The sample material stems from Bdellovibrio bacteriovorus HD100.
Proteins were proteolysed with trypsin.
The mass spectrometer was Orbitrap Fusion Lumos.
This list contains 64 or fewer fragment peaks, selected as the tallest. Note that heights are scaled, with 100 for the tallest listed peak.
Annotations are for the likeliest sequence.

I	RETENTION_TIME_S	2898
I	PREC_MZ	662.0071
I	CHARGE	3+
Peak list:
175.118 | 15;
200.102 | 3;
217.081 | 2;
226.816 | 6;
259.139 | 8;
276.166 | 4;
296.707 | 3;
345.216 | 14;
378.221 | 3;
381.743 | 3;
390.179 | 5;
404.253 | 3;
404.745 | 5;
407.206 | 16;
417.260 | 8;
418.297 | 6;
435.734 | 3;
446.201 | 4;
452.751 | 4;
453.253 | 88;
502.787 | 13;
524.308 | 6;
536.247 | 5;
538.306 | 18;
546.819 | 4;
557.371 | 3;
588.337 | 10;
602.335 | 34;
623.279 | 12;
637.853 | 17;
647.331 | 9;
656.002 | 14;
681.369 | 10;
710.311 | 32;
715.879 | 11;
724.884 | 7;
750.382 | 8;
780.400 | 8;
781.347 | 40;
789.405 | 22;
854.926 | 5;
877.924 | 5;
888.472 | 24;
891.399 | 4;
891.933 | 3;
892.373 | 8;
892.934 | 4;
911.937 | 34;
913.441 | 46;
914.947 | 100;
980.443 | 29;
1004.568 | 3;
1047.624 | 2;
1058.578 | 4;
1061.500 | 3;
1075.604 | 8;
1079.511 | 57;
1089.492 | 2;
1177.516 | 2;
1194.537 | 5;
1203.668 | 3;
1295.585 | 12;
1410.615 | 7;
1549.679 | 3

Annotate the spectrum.
175.118 y1
276.166 y2
407.206 y3
536.247 y4
623.279 y5
710.311 y6
781.347 y7
980.443 y9
1079.511 y10
1194.537 y11
1295.585 y12
1410.615 y13
418.297 b1
345.216 b3^2
453.253 b5^2
1004.568 b6
502.787 b6^2
1075.604 b7
538.306 b7^2
1203.668 b8
602.335 b8^2
637.853 b9^2
681.369 b10^2
724.884 b11^2
789.405 b12^2
854.926 b13^2
259.139 y2-17
390.179 y3-17
891.399 y8-18
892.373 y8-17
446.201 y8-18^2
1061.500 y10-18
1177.516 y11-17
1549.679 y14-17
557.371 b2-17
888.472 b5-17
1058.578 b7-17
715.879 b11-18^2
780.400 b12-18^2
656.002 parent-18^3
200.102 internal-AQ
217.081 internal-DT

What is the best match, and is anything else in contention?
[+304.2071]-IRDTDVAQASSEMTR
Confidence: 99%

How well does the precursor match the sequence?
We calculate m/z 662.0078, so the error is -1.1 ppm.

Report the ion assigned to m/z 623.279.
For m/z 623.279, the assignment is y5: the last 5 residues (SEMTR), charge 1+.

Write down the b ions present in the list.
b1, b3, b5, b6, b7, b8, b9, b10, b11, b12 and b13.

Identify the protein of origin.
Flagellin (fliC5, Q6H8R3), residues 236 to 250 (shared; other genes: 2).